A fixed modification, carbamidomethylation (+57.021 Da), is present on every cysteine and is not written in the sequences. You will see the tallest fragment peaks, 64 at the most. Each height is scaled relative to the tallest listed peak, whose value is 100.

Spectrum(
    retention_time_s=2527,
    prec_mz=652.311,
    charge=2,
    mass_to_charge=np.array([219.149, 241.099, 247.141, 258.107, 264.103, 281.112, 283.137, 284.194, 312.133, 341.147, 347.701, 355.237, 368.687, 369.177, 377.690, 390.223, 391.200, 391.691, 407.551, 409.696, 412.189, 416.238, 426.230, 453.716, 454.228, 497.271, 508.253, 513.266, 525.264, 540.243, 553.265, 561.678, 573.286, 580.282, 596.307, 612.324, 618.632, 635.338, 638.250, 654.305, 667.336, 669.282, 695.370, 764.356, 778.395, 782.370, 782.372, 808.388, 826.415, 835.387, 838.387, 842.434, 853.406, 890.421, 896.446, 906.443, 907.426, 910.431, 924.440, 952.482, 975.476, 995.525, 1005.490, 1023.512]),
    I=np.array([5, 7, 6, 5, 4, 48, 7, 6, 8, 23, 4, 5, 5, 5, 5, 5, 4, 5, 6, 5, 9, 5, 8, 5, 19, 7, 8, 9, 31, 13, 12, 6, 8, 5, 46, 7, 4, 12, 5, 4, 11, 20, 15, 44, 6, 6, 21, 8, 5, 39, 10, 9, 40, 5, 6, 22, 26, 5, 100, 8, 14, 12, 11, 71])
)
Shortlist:
- EGAAPDQLAAVFD (prob. 99%)
Chemical formula: C57H86N14O21; Intensity explained: 55%; Backbone bonds with an ion: 7 of 12; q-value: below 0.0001; From protein: Conserved hypothetical membrane protein (CCNA_00605, A0A0H3C669); Protein positions: 250-262; Taxon: Caulobacter vibrioides; Order not fixed by the main ion series: E1-A3, P5-Q7, F12-D13
Peak annotations:
219.149  VF-CO internal
247.141  VF internal
258.107  b3
281.112  y2
341.147  PDQ internal
454.228  PDQL internal
525.264  PDQLA internal
635.338  y6
669.282  b7
764.356  b8-H2O
782.370  b8
835.387  b9-H2O
853.406  b9
896.446  a10
924.440  b10
975.476  y9
1005.490  b11-H2O
1023.512  b11

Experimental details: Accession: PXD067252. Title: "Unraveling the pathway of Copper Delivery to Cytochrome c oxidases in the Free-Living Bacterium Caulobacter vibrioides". Species of origin: Caulobacter vibrioides NA1000. Conditions of this sample: strain: NA1000; material: whole cells. Proteins were subjected to digestion with trypsin. The instrument in this experiment was timsTOF Pro.